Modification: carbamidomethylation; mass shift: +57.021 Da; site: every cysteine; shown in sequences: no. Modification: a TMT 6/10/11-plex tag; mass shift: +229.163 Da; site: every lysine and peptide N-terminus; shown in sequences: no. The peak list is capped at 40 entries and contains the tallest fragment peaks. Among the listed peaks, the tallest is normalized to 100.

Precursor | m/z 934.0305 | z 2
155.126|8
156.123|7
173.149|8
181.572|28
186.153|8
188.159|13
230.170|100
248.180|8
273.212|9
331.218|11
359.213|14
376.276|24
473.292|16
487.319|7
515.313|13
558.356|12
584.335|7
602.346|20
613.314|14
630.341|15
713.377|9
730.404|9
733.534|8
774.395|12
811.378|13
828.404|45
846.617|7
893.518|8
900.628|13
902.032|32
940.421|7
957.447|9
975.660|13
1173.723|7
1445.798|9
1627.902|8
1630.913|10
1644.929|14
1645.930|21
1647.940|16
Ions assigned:
| m/z | ion |
|---|---|
| 376.28 | y1+ |
| 733.53 | y2+ |
| 846.62 | y3+ |
| 975.66 | y4+ |
| 359.21 | b1+ |
| 515.31 | b2+ |
| 630.34 | b3+ |
| 1173.72 | y6-CH4SO+ |
| 613.31 | b3-NH3+ |
| 713.38 | b4-CH4SO+ |
| 828.40 | b5-CH4SO+ |
| 957.45 | b6-CH4SO+ |
| 331.22 | a1+ |
| 487.32 | a2+ |
| 602.35 | a3+ |
| 902.03 | precursor-CH4SO++ |
| 230.17 | tag ion |
Proposed sequence: ERDM[+15.9949]DELKK (99%)
Modified residues: oxidation on M4 | Theoretical neutral mass: 1866.0489 Da | Mass error: -1.3 ppm | Intensity explained: 57% | Protein's organism: Mus musculus | Precursor neutral mass: 1866.046 Da

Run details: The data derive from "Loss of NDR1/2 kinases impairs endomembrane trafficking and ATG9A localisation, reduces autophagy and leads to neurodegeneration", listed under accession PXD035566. Derived from Mus musculus. The sample: strain: C57BL/6J background; material: hippocampus; time: postnatal day 20; extract: total proteome (phospho-enrichment flow-through), high-pH reversed-phase fraction; tmt mix: 5 control and 5 Ndr1/2 double knockout hippocampi; fraction: high-pH fraction 4. The proteins had been digested by trypsin. Instrument: Orbitrap Eclipse, HCD.